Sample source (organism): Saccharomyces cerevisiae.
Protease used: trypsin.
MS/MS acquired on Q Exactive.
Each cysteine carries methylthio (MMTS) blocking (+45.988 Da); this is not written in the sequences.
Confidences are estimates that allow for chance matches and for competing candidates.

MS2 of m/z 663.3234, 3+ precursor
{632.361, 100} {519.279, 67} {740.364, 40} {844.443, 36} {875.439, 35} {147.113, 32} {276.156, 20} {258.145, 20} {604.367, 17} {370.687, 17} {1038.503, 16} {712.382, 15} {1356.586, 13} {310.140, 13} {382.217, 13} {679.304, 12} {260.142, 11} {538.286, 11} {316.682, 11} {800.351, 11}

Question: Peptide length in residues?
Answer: Residues: 16.

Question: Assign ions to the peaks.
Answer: 147.113 y1 +K, 276.156 y2 +E, 538.286 y4 +YV, 800.351 y6 +M(+15.99)D, 1356.586 y11, 382.217 b3 +RPQ, 519.279 b4 +H, 260.142 b4^2, 632.361 b5 +L, 316.682 b5^2, 844.443 b7 +PD, 258.145 y2-H2O, 712.382 b6-NH3, 604.367 a5

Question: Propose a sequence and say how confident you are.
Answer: RPQHLPDSEKM(+15.99)DYVEK (prob. 99%)